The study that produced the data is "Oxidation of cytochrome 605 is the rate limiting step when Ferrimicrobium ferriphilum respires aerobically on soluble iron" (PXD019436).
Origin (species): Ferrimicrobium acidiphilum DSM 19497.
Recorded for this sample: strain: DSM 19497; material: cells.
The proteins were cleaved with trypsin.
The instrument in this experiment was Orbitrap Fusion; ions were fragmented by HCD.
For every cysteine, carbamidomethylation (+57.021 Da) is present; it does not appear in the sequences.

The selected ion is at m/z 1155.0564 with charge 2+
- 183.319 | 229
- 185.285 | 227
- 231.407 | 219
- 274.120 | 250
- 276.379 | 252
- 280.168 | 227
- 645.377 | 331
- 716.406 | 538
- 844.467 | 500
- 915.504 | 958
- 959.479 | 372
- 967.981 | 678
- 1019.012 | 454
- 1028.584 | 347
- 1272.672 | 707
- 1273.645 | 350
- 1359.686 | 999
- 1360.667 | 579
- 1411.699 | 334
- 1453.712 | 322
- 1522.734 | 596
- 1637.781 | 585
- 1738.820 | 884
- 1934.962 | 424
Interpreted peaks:
645.377 y6
716.406 y7 +A
844.467 y8 +Q
915.504 y9 +A
1028.584 y10 +I
1272.672 y12 +DE
1359.686 y13 +S
1522.734 y14 +Y
1637.781 y15 +D
1738.820 y16 +T
1934.962 y18 +PV
967.981 y18++
274.120 b2 +SW
959.479 y18-NH3++
Suggested sequence: SWTPVTDYSDEIAQAVQTAAR - 0.99
PTMs: none | Backbone bonds with an ion: 12 of 20 | Protein match: Polyribonucleotide nucleotidyltransferase (pnp, A0A0D8FYI0) | Location: 253-273 | Protein's organism: Ferrimicrobium acidiphilum | Residues whose order the peaks leave open: S1-W2, P4-V5, D10-E11, V16-R21